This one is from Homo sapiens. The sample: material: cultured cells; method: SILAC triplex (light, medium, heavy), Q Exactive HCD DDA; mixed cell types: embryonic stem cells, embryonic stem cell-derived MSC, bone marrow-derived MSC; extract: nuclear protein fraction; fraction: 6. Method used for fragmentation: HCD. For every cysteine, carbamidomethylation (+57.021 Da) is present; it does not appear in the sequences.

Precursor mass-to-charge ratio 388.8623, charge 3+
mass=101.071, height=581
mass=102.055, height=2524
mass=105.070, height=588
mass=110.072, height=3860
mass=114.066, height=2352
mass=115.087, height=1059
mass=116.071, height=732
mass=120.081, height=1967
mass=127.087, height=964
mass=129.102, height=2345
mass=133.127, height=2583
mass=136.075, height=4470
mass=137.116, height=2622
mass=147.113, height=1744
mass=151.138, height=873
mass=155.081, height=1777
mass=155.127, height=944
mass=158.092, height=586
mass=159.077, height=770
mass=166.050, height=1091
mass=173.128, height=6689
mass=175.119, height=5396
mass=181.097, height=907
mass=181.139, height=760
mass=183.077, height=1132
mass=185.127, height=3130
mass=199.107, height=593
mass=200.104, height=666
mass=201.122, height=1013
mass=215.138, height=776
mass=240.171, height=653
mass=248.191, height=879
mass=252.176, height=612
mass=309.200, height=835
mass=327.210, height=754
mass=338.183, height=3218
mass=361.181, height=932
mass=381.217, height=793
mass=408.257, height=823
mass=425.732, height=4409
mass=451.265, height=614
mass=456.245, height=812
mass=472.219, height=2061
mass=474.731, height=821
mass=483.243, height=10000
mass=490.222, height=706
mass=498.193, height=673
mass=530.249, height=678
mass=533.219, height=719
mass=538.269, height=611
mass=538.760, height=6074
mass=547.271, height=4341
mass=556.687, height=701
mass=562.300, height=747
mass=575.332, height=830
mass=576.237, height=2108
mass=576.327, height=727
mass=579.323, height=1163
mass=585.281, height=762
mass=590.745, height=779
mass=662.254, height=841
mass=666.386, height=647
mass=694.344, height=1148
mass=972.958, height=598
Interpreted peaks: 175.119 is y1 +R; 338.183 is y2 +Y; 451.265 is y3 +I; 579.323 is y4 +Q; 694.344 is y5 +D; 425.732 is y6^2 +R; 483.243 is y7^2 +D; 547.271 is y8^2 +Q; 200.104 is b2 +AQ; 158.092 is y1-NH3; 562.300 is y4-NH3; 474.731 is y7-NH3^2; 538.269 is y8-H2O^2; 538.760 is y8-NH3^2; 183.077 is b2-NH3; 101.071 is Imm-Q; 136.075 is Imm-Y
Interpretation: AQDRDQIYR - very strong, 99%
Mods: none
Molecular formula: C48H77N17O17
Monoisotopic mass: 1163.5683 Da
From protein: Transformer-2 protein homolog beta (TRA2B, P62995)
Taxon: Homo sapiens
Precursor neutral mass: 1163.565 Da
Order not shown by the fragments: none